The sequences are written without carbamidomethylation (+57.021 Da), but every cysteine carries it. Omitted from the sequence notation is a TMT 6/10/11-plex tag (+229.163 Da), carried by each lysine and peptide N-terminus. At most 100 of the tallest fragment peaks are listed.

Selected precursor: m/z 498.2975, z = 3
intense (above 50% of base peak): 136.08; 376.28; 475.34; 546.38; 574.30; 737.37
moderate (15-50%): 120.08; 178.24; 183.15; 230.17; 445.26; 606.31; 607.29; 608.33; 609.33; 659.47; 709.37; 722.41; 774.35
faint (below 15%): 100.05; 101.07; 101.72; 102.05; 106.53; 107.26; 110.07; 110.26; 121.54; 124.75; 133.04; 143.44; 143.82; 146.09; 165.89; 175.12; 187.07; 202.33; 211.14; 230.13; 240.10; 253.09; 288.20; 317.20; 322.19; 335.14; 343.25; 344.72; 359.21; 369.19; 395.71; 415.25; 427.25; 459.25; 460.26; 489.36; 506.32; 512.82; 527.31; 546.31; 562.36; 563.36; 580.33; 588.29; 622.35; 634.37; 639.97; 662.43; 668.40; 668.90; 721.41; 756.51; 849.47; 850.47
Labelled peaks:
ion	m/z
immonium E	102.05
immonium Y	136.08
PL-CO internal	183.15
PL internal	211.14
intact tag	230.17
b1	359.21
y1	376.28
b2	460.26
y2	475.34
a3	546.31
y3	546.38
b3	574.30
y4	659.47
a4	709.37
b4	737.37
y5	756.51
Interpretation: ETNYPLAVK - 0.99
Modified residues: only the fixed ones
Calculated mass: 1491.8703 Da
Intensity explained: 55%
Precursor neutral mass: 1491.871 Da
Stretches of unproven order: none

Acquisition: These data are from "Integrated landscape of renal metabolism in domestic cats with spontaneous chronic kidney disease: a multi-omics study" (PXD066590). Derived from Felis catus. Experimental condition: material: kidney medulla. enzyme=trypsin. Data were collected on Orbitrap Fusion Lumos.